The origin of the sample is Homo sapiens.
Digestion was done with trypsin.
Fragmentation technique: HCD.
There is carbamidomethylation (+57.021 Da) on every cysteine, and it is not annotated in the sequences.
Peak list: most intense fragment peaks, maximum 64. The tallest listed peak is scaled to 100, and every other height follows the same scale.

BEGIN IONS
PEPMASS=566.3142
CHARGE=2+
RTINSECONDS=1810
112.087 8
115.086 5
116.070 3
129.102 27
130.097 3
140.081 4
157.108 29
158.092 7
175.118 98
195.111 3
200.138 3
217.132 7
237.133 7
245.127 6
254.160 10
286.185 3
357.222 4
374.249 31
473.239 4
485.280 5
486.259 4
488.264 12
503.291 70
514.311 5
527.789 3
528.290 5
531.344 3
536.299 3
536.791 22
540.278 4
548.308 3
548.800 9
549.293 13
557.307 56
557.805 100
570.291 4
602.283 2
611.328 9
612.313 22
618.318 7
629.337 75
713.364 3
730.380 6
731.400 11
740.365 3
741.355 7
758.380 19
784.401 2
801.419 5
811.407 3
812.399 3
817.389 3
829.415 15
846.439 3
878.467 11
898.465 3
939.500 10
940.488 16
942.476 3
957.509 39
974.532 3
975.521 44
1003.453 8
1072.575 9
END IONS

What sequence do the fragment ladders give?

From precursor m/z 566.3142 and charge 2+, the neutral mass comes to 1130.614 Da.

y ions: C-terminus first, starting mass water plus a proton (19.018):
y1 175.118: +156.100 = R
y3 374.249: +199.131 = possibly A + K
y4 503.291: +129.042 = E
y5 618.318: +115.027 = D
y6 731.400: +113.082 = L/I
y7 878.467: +147.067 = F
y8 975.521: +97.054 = P
Remaining mass between the last y ion and MH+: 156.10 = R

Start at 1.007 (a proton) and follow the b series from the N-terminus:
b2 254.160: +253.153 = possibly P + R
b4 514.311: +260.151 = possibly F + L/I
b5 629.337: +115.026 = D
b6 758.380: +129.043 = E
b7 829.415: +71.035 = A
b8 957.509: +128.094 = K
MH+ less water exceeds the last b ion by 156.10, corresponding to R

The assignment is RPFIDEAKR, and calculation gives its mass as 1130.620 Da. The ladders do not distinguish L from I.

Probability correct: 99%
Ion assignments: 175.118 -> y1; 374.249 -> y3; 503.291 -> y4; 618.318 -> y5; 731.400 -> y6; 878.467 -> y7; 975.521 -> y8; 488.264 -> y8 2+; 254.160 -> b2; 514.311 -> b4; 629.337 -> b5; 758.380 -> b6; 829.415 -> b7; 957.509 -> b8; 157.108 -> y1-H2O; 158.092 -> y1-NH3; 286.185 -> y2-NH3; 357.222 -> y3-NH3; 485.280 -> y4-H2O; 237.133 -> b2-NH3; 611.328 -> b5-H2O; 612.313 -> b5-NH3; 740.365 -> b6-H2O; 741.355 -> b6-NH3; 811.407 -> b7-H2O; 939.500 -> b8-H2O; 940.488 -> b8-NH3; 730.380 -> a6; 801.419 -> a7; 557.307 -> precursor-H2O 2+; 557.805 -> precursor-NH3 2+; 200.138 -> int(AK); 217.132 -> int(PF-CO); 245.127 -> int(PF); 473.239 -> int(PFID); 602.283 -> int(PFIDE); 112.087 -> imm. R-NH3